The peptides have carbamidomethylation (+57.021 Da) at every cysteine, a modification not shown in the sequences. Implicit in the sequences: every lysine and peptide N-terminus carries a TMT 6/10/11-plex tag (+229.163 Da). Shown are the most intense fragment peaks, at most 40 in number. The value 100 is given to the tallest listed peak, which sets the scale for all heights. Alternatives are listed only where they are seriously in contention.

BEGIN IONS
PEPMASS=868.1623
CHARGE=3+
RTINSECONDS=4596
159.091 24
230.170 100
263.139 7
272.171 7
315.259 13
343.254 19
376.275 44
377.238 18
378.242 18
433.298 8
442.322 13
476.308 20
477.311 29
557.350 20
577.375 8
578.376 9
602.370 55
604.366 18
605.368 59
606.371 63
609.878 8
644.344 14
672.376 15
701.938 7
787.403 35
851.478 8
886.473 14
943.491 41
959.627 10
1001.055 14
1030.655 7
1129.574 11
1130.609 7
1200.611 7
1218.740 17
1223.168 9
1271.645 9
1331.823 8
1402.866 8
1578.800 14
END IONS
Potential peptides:
* IVDDDVGWAAISTAKPEK [99%]
Formula: C109[13C]12H195N24[15N]3O35 | Monoisotopic mass: 2601.4623 Da | Precursor mass error: +1.1 ppm | Bonds covered: 14 of 17 | Organism: Mus musculus | Residues whose order the peaks leave open: S12-A14, P16-E17
Peak labels: 230.170 cleaved tag, 602.370 y3+, 376.275 y1+, 943.491 b7+, 787.403 b5+, 159.091 imm(W), 557.350 b3+, 343.254 b1+, 1218.740 y7+, 672.376 b4+, 886.473 b6+, 1001.055 b15++, 315.259 a1+, 442.322 b2+, 1129.574 b8+, 959.627 y4+, 1271.645 b10+, 609.878 y7++, 1402.866 y9+, 1331.823 y8+, 1200.611 b9+, 701.938 y9++, 1130.609 y17++

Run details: The study's record names Homo sapiens and Mus musculus. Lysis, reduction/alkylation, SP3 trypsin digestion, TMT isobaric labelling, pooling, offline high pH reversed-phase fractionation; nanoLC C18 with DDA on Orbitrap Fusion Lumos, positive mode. Conditions of this sample: method: TMT isobaric labelling, high pH reversed-phase fractionation, nanoLC-MS/MS DDA; fraction: fraction 3. Digestion of the proteins employed trypsin. Fragment ions were generated by HCD.